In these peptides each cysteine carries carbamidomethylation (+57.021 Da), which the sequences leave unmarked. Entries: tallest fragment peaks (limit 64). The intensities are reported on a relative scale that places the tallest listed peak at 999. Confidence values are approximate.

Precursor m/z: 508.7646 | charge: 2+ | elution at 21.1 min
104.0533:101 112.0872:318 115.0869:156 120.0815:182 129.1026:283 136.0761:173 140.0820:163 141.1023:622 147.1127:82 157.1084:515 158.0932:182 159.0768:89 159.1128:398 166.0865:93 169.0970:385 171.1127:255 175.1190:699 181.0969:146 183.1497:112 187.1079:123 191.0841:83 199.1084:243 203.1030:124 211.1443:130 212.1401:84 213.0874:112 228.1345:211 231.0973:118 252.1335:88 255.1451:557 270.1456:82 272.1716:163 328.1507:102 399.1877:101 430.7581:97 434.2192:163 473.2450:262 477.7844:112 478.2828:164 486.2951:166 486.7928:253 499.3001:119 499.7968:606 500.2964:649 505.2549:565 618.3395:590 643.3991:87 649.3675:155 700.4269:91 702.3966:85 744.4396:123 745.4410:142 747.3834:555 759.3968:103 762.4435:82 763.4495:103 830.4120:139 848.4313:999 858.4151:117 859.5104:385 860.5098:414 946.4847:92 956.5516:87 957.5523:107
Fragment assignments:
* 175.1190 = y1 +R
* 434.2192 = y3 +MQ
* 505.2549 = y4 +A
* 618.3395 = y5 +L
* 747.3834 = y6 +E
* 848.4313 = y7 +T
* 473.2450 = y8++ +P
* 169.0970 = b2 +AP
* 270.1456 = b3 +T
* 399.1877 = b4 +E
* 157.1084 = y1-H2O
* 158.0932 = y1-NH3
* 830.4120 = y7-H2O
* 252.1335 = b3-H2O
* 141.1023 = a2
* 328.1507 = int. PTE
* 104.0533 = Imm-M
* 112.0872 = Imm-R-NH3
Rank 1: APTELAMQR
Assignment confidence: 99%
Molecular formula: C42H73N13O14S
Precursor error: +2.5 ppm
Intensity explained: 43%
Source protein: Uncharacterized protein (CHLRE_04g224250v5, A0A2K3DUG8)
Location: 168-176
Organism: Chlamydomonas reinhardtii
Order taken from the database: M7-Q8

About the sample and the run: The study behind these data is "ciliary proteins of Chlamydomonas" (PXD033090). The origin of the sample is Chlamydomonas reinhardtii. Recorded for this sample: strain: 21gr (CC-1690, mt+); genotype: wild type; material: cilia. The protease here was trypsin. Tandem mass spectra were obtained on Q Exactive HF by means of HCD fragmentation.